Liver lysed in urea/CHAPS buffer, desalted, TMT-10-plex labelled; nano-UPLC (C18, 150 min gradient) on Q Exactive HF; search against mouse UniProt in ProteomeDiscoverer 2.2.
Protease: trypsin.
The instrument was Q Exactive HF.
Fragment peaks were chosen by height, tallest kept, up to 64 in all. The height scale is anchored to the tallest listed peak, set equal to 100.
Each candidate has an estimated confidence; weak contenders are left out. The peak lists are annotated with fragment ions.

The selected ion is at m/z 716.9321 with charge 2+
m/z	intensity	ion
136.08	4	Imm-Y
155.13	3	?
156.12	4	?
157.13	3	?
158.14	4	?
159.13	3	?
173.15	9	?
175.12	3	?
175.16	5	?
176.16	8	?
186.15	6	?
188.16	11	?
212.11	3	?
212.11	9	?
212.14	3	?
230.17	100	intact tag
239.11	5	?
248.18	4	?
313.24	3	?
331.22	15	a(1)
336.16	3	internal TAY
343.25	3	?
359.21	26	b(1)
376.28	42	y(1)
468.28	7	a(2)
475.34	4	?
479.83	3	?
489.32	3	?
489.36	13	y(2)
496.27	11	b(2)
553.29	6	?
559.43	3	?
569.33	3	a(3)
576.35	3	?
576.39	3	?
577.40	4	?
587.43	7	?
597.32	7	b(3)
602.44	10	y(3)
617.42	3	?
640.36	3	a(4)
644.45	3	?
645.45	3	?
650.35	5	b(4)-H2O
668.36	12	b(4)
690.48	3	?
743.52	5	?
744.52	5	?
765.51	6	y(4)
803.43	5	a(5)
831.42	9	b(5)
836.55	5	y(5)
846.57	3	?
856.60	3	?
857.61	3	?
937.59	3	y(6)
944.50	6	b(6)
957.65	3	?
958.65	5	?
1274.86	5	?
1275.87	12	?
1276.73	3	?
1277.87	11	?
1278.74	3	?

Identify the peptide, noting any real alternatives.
{"(tmt)-EHTAYLIK(tmt)": "99%"}
Likely co-fragmented peptide: (tmt)-K(tmt)GVITVK(tmt) [z=2] - 475.34 -> y(2); 576.39 -> y(3); 644.45 -> b(2); 743.52 -> b(3); 856.60 -> b(4); 957.65 -> b(5)